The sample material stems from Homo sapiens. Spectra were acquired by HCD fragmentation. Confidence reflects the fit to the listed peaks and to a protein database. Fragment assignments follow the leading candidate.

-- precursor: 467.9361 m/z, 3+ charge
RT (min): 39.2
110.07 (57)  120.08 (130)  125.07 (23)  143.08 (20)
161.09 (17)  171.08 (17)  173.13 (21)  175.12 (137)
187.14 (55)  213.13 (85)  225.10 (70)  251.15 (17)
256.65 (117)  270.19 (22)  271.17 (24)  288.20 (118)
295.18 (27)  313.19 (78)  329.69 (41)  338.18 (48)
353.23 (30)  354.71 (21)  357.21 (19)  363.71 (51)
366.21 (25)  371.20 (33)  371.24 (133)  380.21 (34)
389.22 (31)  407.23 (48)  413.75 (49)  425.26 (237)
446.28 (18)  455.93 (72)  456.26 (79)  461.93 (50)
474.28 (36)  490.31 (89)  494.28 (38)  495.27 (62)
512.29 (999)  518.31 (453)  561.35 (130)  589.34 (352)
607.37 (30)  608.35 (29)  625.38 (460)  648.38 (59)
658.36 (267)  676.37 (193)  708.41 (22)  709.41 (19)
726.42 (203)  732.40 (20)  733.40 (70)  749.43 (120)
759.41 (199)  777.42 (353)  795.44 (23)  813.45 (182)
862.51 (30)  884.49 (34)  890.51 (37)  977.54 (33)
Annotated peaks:
* 175.12 = y1 +R
* 288.20 = y2 +L
* 425.26 = y3 +H
* 213.13 = y3^2+
* 512.29 = y4 +S
* 256.65 = y4^2+
* 625.38 = y5 +L
* 313.19 = y5^2+
* 726.42 = y6 +T
* 363.71 = y6^2+
* 813.45 = y7 +S
* 407.23 = y7^2+
* 884.49 = y8 +A
* 270.19 = b2 +RL
* 371.24 = b3 +T
* 518.31 = b4 +F
* 589.34 = b5 +A
* 295.18 = b5^2+
* 676.37 = b6 +S
* 777.42 = b7 +T
* 890.51 = b8 +L
* 977.54 = b9 +S
* 271.17 = y2-NH3
* 494.28 = y4-H2O
* 495.27 = y4-NH3
* 607.37 = y5-H2O
* 608.35 = y5-NH3
* 708.41 = y6-H2O
* 354.71 = y6-H2O^2+
* 795.44 = y7-H2O
* 353.23 = b3-H2O
* 658.36 = b6-H2O
* 329.69 = b6-H2O^2+
* 759.41 = b7-H2O
* 380.21 = b7-H2O^2+
* 490.31 = a4
* 561.35 = a5
* 648.38 = a6
* 749.43 = a7
* 862.51 = a8
* 461.93 = p-H2O^3+
* 225.10 = internal SH
* 251.15 = internal HL
* 338.18 = internal LSH
* 110.07 = H immonium
* 120.08 = F immonium
Sequence: RLTFASTLSHLR (confidence 99%)
Mods: none; Calculated monoisotopic mass: 1400.7888 Da; Error: -1.7 ppm; Intensity explained: 91%; Bonds covered: 10 of 11; Organism: Homo sapiens; Order taken from the database: R1-L2